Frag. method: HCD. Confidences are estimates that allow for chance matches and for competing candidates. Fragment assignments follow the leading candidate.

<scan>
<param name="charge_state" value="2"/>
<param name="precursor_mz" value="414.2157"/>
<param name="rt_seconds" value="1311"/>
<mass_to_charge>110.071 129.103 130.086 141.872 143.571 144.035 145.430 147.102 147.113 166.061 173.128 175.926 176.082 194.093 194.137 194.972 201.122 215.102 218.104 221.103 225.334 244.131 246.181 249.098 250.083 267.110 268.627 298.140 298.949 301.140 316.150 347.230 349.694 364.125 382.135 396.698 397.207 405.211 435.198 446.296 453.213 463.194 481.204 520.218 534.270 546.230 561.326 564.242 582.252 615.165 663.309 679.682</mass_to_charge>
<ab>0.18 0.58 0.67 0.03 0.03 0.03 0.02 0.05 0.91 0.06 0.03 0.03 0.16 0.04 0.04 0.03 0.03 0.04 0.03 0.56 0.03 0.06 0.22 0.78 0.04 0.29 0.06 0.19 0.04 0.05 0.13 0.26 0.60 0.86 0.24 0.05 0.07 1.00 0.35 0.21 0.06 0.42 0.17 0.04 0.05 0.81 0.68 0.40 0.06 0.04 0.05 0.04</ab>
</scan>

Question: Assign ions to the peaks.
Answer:
147.113  y1
246.181  y2
347.230  y3
446.296  y4
561.326  y5
349.694  y6++
267.110  b2
382.135  b3
481.204  b4
582.252  b5
129.103  y1-H2O
130.086  y1-NH3
249.098  b2-H2O
364.125  b3-H2O
463.194  b4-H2O
564.242  b5-H2O
663.309  b6-H2O
453.213  a4
405.211  parent-H2O++
173.128  internal VT-CO
201.122  internal VT
215.102  internal DV
298.140  internal DVT-H2O
316.150  internal DVT
110.071  immonium H

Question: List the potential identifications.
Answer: EHDVTVK
Conf.: very strong, 99%